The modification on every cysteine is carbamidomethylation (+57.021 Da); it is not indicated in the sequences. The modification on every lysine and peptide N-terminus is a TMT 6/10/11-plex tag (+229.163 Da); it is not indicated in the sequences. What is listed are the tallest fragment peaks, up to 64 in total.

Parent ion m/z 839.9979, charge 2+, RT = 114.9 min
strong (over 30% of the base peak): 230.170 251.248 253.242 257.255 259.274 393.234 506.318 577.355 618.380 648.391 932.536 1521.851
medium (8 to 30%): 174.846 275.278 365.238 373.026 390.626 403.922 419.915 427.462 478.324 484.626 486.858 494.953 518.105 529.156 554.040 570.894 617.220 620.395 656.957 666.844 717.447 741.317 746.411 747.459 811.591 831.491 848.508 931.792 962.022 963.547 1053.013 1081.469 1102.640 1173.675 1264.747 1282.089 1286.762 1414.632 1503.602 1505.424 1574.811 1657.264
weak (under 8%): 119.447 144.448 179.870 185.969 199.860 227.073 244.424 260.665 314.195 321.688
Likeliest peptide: YIAAVTNVGGQK, almost certain
Monoisotopic mass: 1677.9820 Da
Intensity explained: 38%
Bond coverage: 8 of 11
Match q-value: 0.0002
Species: Mytilus galloprovincialis
Observed mass: 1677.981 Da
Identified fragments: whole tag at 230.170; a1 at 365.238; b1 at 393.234; a2 at 478.324; b2 at 506.318; b3 at 577.355; y4 at 618.380; a4 at 620.395; b4 at 648.391; y5 at 717.447; b5 at 747.459; y6 at 831.491; b6 at 848.508; y7 at 932.536; y9 at 1102.640; y10 at 1173.675; y11 at 1286.762

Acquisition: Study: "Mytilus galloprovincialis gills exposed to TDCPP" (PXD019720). Derived from Mytilus galloprovincialis. Sample conditions: run type: fraction series; material: gills; mixed conditions: control, solvent control (acetone) and TDCPP 10 µg/L at 7 and 28 days; extract: high pH reversed-phase peptide fraction; fraction: fraction 7. Peptides were generated by digestion with trypsin. MS used: LTQ Orbitrap Elite.